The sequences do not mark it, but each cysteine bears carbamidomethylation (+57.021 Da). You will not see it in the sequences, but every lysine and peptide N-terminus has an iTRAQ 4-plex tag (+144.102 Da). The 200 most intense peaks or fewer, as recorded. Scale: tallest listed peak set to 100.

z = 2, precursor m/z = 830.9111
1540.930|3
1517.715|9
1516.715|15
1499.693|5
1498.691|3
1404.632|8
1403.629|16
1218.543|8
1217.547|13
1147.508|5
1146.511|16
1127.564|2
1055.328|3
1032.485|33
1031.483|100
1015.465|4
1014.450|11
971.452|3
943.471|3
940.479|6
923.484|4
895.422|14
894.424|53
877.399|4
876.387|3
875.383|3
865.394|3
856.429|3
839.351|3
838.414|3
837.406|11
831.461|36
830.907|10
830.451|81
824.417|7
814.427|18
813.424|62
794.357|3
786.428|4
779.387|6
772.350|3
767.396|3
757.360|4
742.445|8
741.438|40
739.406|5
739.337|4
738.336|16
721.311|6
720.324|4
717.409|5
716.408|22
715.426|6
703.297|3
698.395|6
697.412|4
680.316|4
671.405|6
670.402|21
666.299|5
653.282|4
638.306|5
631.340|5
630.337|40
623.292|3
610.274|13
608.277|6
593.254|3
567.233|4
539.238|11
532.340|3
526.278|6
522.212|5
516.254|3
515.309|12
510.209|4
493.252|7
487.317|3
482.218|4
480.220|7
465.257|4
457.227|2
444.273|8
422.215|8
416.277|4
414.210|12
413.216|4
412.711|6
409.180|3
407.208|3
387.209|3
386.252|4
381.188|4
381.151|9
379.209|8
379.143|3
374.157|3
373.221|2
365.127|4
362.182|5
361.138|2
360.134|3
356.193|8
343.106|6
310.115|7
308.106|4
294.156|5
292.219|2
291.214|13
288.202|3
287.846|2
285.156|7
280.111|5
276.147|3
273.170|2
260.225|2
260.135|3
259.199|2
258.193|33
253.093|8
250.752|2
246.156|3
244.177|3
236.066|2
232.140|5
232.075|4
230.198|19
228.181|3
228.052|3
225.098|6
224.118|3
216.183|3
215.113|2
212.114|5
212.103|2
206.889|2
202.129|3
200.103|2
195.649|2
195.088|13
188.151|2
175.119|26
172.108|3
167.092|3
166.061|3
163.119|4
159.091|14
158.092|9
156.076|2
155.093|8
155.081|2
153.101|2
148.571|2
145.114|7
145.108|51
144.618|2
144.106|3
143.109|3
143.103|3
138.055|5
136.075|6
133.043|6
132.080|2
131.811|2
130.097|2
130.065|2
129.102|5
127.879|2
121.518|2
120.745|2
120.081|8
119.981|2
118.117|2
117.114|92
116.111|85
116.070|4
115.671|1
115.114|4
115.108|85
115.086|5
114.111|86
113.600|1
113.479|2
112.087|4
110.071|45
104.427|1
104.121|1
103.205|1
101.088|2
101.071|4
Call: LWADHGVQACFGR (confidence 0.99)
Modifications: only the fixed ones | Elemental formula: C71[13C]3H109N22[15N]O19S | Monoisotopic mass: 1659.8062 Da | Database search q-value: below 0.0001 | From protein: Guanine nucleotide-binding protein G(i) subunit alpha-2 (Gnai2, P08752) | Neutral mass: 1659.808 Da | Residues whose order the peaks leave open: none
Marked peaks: imm. Q 101.071, imm. H 110.071, imm. R-NH3 112.087, reporter ion 114.111, reporter ion 115.108, reporter ion 115.114, reporter ion 116.111, reporter ion 117.114, reporter ion isotope 118.117, imm. F 120.081, imm. C(cam) 133.043, whole tag 145.108, y1-NH3 158.092, imm. W 159.091, internal HG-CO 167.092, internal QA-CO 172.108, y1 175.119, internal HG 195.088, internal QA 200.103, y2-NH3 215.113, internal DH-CO 225.098, a1 230.198, internal AC 232.075, y2 232.140, internal DH 253.093, b1 258.193, b1 isotope 259.199, internal CF-CO 280.111, internal GVQ 285.156, internal HGV 294.156, internal CF 308.106, internal DHG 310.115, internal GVQA 356.193, internal QAC 360.134, y3-NH3 362.182, internal CFG 365.127, internal ACF 379.143, y3 379.209, internal ADHG 381.151, internal DHGV 409.180, b6 2+ 412.711, b6 2+ isotope 413.216, a2 416.277, internal HGVQ 422.215, b2 444.273, a3 487.317, internal WADH 510.209, b3 515.309, y4-NH3 522.212, b8 2+ 526.278, y4 539.238, y5-NH3 593.254, y5 610.274, b4 630.337, b4 isotope 631.340, y6-NH3 721.311, y6 738.336, y6 isotope 739.337, a5 739.406, b5 767.396, b6 824.417, p 2+ 830.907, y7 837.406, y7 isotope 838.414, y8-NH3 877.399, y8 894.424, y8 isotope 895.422, b7 923.484, y9-NH3 1014.450, y9 1031.483, y9 isotope 1032.485, y10 1146.511, y10 isotope 1147.508, y11 1217.547, y11 isotope 1218.543, y12 1403.629, y12 isotope 1404.632

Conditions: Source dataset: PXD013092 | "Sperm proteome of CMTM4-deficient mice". organism=Mus musculus. The sample: material: sperm; itraq mix: Cmtm4 knockout and wild type. Peptides were produced with trypsin as the protease. Instrument: Q Exactive.